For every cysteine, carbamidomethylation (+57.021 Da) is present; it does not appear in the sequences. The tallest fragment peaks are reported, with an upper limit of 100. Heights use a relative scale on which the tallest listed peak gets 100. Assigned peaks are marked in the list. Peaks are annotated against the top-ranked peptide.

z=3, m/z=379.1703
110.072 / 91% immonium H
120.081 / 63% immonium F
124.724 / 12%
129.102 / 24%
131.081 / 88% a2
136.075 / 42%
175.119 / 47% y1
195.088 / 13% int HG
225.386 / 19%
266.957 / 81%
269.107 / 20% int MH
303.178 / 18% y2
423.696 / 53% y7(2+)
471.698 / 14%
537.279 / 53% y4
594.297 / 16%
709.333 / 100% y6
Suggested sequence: SAMHGDSFQR, probability 0.99
Modifications: none
Chemical formula: C46H70N16O16S
Calculated monoisotopic mass: 1134.4876 Da
Error: +1.3 ppm
Share of listed intensity explained: 72%
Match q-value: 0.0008
Order not fixed by the main ion series: S1-M3, G5-D6, S7-F8

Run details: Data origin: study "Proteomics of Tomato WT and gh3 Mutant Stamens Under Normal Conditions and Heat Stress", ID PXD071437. The sample originates from Solanum lycopersicum. Proteomes of tomato Micro-Tom wild type and gh3 mutant stamens are compared. Stamens from 10 mm buds were sampled under normal conditions and after 5 days of heat stress. The design tests genotype and heat effects. Experimental condition: strain: Micro-Tom; material: stamens from 10 mm floral buds. Proteins were digested with trypsin. MS instrument: Q Exactive.